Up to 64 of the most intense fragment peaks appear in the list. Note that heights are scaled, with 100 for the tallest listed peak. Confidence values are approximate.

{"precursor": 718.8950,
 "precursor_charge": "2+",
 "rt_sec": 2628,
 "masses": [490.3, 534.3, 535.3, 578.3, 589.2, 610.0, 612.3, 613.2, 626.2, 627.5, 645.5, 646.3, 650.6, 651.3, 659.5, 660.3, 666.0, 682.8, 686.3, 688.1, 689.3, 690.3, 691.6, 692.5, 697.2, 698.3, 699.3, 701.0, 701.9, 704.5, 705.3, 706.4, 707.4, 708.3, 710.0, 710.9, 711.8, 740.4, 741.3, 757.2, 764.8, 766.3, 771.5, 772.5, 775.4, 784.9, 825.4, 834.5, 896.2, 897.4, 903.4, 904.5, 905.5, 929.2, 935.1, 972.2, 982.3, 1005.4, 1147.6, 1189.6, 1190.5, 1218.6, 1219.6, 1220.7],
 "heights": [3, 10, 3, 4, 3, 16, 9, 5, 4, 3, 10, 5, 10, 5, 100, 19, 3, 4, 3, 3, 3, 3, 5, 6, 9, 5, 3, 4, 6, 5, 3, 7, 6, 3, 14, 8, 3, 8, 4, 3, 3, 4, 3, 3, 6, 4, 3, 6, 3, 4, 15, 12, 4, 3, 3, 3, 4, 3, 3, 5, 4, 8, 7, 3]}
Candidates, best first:
- KALEGLQYPFAVT, 99%
Modified residues: none
Calculated mass: 1435.7711 Da
Bonds covered: 6 of 12
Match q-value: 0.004
Species: Homo sapiens
Neutral mass: 1435.775 Da
Termini: one end was not made by the enzyme
Residues the ladder does not order: K1-L6, P9-F10
Annotated peaks: 534.3 is y5+, 697.2 is y6+, 825.4 is y7+, 612.3 is b6+, 740.4 is b7+, 903.4 is b8+, 1147.6 is b10+, 1218.6 is b11+, 610.0 is b11++, 659.5 is b12++, 710.0 is parent-H2O++, 535.3 is y5+ isotope, 698.3 is y6+ isotope, 741.3 is b7+ isotope

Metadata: The sample under study is from Homo sapiens. Experimental condition: material: epiretinal membrane; clinical group: idiopathic epiretinal membrane. Proteins were subjected to digestion with trypsin. The spectra come from Orbitrap Fusion, and fragmentation was by CID. Fragment tolerance: 0.5 m/z.